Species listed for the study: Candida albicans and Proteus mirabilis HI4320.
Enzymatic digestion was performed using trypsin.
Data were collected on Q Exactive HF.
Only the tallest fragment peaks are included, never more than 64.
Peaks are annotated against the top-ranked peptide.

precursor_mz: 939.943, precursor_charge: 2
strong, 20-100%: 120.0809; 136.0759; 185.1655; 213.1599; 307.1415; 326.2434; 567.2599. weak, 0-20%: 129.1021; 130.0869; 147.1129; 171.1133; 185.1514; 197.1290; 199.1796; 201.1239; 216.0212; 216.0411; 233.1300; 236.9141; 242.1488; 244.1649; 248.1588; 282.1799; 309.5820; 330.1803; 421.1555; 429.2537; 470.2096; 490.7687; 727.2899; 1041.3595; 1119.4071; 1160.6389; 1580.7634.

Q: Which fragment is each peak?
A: y1 = 147.11; y2 = 307.14; y3 = 470.21; y4 = 567.26; y5 = 727.29; b2 = 213.16; b3 = 326.24; y1-H2O = 129.10; y1-NH3 = 130.09; a2 = 185.17; internal C[+57.0215]PY = 421.16; immonium F = 120.08; immonium Y = 136.08

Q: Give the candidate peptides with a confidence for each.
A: LVLVSFTDYNC[+57.0215]PYC[+57.0215]K
Confidence: confident

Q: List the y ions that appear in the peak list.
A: y1, y2, y3, y4 and y5.